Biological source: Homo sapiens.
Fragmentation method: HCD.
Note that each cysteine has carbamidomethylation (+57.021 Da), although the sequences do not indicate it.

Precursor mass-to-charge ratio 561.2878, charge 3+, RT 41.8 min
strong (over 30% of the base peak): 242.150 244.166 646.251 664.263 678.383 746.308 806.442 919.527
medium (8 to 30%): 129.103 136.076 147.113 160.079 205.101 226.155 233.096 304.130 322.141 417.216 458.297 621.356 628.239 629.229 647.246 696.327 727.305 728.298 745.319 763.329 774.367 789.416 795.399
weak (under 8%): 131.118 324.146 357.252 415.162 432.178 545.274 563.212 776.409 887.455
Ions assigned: 147.113 is y1 | 244.166 is y2 | 357.252 is y3 | 458.297 is y4 | 621.356 is y5 | 678.383 is y6 | 806.442 is y7 | 919.527 is y8 | 233.096 is b2 | 563.212 is b5 | 664.263 is b6 | 763.329 is b7 | 129.103 is y1-H2O | 226.155 is y2-H2O | 789.416 is y7-NH3 | 646.251 is b6-H2O | 745.319 is b7-H2O | 746.308 is b7-NH3 | 205.101 is a2 | 242.150 is LQ internal | 304.130 is GYT-H2O internal | 322.141 is GYT internal | 136.076 is Imm-Y
Top hit: MTSENTVLQGYTIPK (very strong)
Modified residues: none
Matched intensity: 79%
Cleavages seen: 11 of 14
Protein: Cytochrome P450 2U1 (CYP2U1, Q7Z449)
Protein positions: 424-438
Organism: Homo sapiens
Measured neutral mass: 1680.842 Da
Stretches of unproven order: M1-T2, S3-N5